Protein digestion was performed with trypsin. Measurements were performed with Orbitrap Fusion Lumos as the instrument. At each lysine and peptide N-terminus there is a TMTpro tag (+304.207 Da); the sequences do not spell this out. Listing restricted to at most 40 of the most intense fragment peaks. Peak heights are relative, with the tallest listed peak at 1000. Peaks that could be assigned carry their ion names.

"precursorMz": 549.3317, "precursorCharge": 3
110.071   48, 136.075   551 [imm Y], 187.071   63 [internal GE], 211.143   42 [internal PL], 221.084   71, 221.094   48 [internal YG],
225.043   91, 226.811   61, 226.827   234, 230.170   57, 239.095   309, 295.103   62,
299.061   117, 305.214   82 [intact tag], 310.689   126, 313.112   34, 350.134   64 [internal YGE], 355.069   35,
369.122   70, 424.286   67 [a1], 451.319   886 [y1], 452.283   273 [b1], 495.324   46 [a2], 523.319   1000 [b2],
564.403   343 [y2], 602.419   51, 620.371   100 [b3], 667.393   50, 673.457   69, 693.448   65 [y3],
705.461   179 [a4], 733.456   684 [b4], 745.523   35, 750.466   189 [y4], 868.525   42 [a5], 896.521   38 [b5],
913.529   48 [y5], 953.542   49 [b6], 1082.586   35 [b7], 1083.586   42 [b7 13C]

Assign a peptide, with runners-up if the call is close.
* FAPLYGELK (99%)

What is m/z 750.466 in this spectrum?
m/z 750.466 is labelled y4, which refers to the last 4 residues (GELK), charge 1+.

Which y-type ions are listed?
y1, y2, y3, y4 and y5.

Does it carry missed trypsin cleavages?
No missed cleavages.